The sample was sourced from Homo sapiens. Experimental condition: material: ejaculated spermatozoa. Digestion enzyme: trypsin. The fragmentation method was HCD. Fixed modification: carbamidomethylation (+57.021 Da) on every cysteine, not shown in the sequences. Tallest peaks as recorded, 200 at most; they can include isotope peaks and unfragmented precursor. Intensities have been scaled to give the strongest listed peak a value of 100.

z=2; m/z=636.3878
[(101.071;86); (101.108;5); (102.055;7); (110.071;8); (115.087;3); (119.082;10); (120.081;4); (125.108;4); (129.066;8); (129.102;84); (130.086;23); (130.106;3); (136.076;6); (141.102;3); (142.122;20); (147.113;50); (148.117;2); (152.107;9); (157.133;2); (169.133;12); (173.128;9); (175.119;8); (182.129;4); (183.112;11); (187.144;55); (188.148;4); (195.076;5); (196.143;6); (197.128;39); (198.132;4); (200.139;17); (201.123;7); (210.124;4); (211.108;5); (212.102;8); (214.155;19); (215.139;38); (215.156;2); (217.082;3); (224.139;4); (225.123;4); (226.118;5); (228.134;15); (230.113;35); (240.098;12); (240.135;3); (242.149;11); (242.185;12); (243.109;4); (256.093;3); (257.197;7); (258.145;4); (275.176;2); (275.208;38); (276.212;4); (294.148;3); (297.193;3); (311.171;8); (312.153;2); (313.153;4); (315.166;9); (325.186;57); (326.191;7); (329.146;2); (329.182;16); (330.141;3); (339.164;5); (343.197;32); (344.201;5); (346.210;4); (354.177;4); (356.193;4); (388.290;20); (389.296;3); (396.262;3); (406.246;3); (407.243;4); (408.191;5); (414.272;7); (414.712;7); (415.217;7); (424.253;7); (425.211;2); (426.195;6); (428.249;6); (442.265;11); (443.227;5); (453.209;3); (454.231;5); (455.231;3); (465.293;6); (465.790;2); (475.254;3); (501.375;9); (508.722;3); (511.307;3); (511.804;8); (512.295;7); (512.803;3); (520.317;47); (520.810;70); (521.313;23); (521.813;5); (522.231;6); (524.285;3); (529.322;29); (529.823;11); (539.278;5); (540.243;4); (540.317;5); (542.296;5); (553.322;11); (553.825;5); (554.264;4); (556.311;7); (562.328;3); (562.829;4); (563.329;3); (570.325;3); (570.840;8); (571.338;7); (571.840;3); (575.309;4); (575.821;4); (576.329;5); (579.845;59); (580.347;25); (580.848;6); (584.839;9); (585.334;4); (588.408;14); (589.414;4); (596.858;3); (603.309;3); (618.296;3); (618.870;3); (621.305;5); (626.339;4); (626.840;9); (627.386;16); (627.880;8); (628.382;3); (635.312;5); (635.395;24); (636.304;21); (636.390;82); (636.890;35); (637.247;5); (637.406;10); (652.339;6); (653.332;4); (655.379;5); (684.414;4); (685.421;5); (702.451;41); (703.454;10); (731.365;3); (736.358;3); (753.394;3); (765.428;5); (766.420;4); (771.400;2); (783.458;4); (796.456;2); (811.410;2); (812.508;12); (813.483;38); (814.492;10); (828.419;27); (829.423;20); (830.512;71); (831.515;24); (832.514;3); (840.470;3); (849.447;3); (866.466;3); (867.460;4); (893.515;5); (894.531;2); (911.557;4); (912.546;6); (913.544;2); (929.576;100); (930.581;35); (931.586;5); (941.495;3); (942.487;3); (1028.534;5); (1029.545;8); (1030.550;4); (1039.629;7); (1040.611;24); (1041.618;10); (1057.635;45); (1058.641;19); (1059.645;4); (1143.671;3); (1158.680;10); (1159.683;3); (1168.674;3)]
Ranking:
1) LTQVQNSLLKK (prob. 99%)
Mods: none
Monoisotopic mass: 1270.7609 Da
Intensity explained: 73%
Bond coverage: 10 of 10
Source protein: Polyamine-modulated factor 1-binding protein 1 (PMFBP1, Q8TBY8)
Location: 417-427
Protein's organism: Homo sapiens
Order taken from the database: none
Assignments:
m/z 147.113: y1
m/z 275.208: y2
m/z 388.290: y3
m/z 501.375: y4
m/z 588.408: y5
m/z 702.451: y6
m/z 830.512: y7
m/z 929.576: y8
m/z 465.293: y8++
m/z 1057.635: y9
m/z 529.322: y9++
m/z 1158.680: y10
m/z 579.845: y10++
m/z 215.139: b2
m/z 343.197: b3
m/z 442.265: b4
m/z 570.325: b5
m/z 771.400: b7
m/z 129.102: y1-H2O
m/z 130.086: y1-NH3
m/z 257.197: y2-H2O
m/z 685.421: y6-NH3
m/z 813.483: y7-NH3
m/z 407.243: y7-NH3++
m/z 911.557: y8-H2O
m/z 912.546: y8-NH3
m/z 1039.629: y9-H2O
m/z 1040.611: y9-NH3
m/z 520.317: y9-H2O++
m/z 520.810: y9-NH3++
m/z 570.840: y10-H2O++
m/z 197.128: b2-H2O
m/z 325.186: b3-H2O
m/z 424.253: b4-H2O
m/z 753.394: b7-H2O
m/z 866.466: b8-H2O
m/z 867.460: b8-NH3
m/z 187.144: a2
m/z 414.272: a4
m/z 627.386: precursor-H2O++
m/z 627.880: precursor-NH3++
m/z 636.390: precursor++
m/z 173.128: int SL-CO
m/z 183.112: int SL-H2O
m/z 200.139: int QV-CO
m/z 201.123: int SL
m/z 212.102: int TQ-H2O
m/z 228.134: int QV
m/z 230.113: int TQ
m/z 242.185: int LK
m/z 243.109: int QN
m/z 311.171: int TQV-H2O
m/z 315.166: int NSL
m/z 329.182: int TQV
m/z 330.141: int QNS
m/z 356.193: int QVQ
m/z 428.249: int NSLL
m/z 443.227: int QNSL
m/z 101.071: Imm-Q
m/z 101.108: Imm-K
m/z 130.106: y1-H2O 13C
m/z 148.117: y1 13C
m/z 188.148: a2 13C
m/z 198.132: b2-H2O 13C
m/z 276.212: y2 13C
m/z 326.191: b3-H2O 13C
m/z 344.201: b3 13C
m/z 389.296: y3 13C
m/z 465.790: y8++ 13C
m/z 521.313: y9-NH3++ 13C
m/z 521.813: y9-NH3++ 13C2
m/z 529.823: y9++ 13C
m/z 571.338: y10-H2O++ 13C
m/z 571.840: y10-H2O++ 13C2
m/z 580.347: y10++ 13C
m/z 580.848: y10++ 13C2
m/z 589.414: y5 13C
m/z 628.382: precursor-NH3++ 13C
m/z 636.890: precursor++ 13C
m/z 703.454: y6 13C
m/z 814.492: y7-NH3 13C
m/z 831.515: y7 13C
m/z 832.514: y7 13C2
m/z 913.544: y8-NH3 13C
m/z 930.581: y8 13C
m/z 931.586: y8 13C2
m/z 1041.618: y9-NH3 13C
m/z 1058.641: y9 13C
m/z 1059.645: y9 13C2
m/z 1159.683: y10 13C